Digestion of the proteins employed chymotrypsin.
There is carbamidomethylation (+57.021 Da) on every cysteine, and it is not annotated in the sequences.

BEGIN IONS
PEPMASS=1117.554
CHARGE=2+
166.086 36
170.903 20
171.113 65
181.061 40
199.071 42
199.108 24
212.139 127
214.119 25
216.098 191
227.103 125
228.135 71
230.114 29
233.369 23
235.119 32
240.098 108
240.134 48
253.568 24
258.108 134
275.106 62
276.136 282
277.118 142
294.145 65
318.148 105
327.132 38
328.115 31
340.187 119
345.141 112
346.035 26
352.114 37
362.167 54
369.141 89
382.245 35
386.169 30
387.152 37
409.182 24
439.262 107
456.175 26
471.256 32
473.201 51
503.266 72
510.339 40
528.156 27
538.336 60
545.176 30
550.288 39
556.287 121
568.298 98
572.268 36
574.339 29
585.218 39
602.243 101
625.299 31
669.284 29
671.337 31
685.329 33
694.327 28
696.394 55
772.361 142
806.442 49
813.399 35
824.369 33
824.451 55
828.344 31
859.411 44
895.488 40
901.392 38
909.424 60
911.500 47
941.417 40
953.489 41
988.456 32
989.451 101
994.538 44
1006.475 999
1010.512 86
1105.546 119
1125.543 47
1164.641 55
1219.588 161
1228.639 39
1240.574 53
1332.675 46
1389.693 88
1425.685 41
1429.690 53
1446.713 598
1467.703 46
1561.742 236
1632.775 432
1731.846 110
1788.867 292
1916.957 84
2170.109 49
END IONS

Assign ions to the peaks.
166.086 -> y1 +F | 556.287 -> y4 +SRF | 685.329 -> y5 +E | 772.361 -> y6 +S | 909.424 -> y7 +H | 1006.475 -> y8 +P | 1105.546 -> y9 +V | 1219.588 -> y10 +N | 1332.675 -> y11 +I | 1389.693 -> y12 +G | 1446.713 -> y13 +G | 1561.742 -> y14 +D | 1632.775 -> y15 +A | 1731.846 -> y16 +V | 1788.867 -> y17 +G | 1916.957 -> y18 +K | 171.113 -> b2 +AV | 318.148 -> b3 +M[Oxidation] | 503.266 -> b5 +KG | 1228.639 -> b13 | 988.456 -> y8-H2O | 989.451 -> y8-NH3 | 1429.690 -> y13-NH3 | 382.245 -> b4-CH4SO | 538.336 -> b6-CH4SO | 1164.641 -> b13-CH4SO | 214.119 -> int NV | 228.135 -> int IN | 235.119 -> int PH | 276.136 -> int M[Oxidation]K | 694.327 -> int PHSESR

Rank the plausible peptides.
AVM[Oxidation]KGVADGGINVPHSESRFF 99%

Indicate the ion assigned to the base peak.
m/z 1006.475, ion y8, the last 8 residues (PHSESRFF), charge 1+.

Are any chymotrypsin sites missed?
Yes: after F20 (1 in all).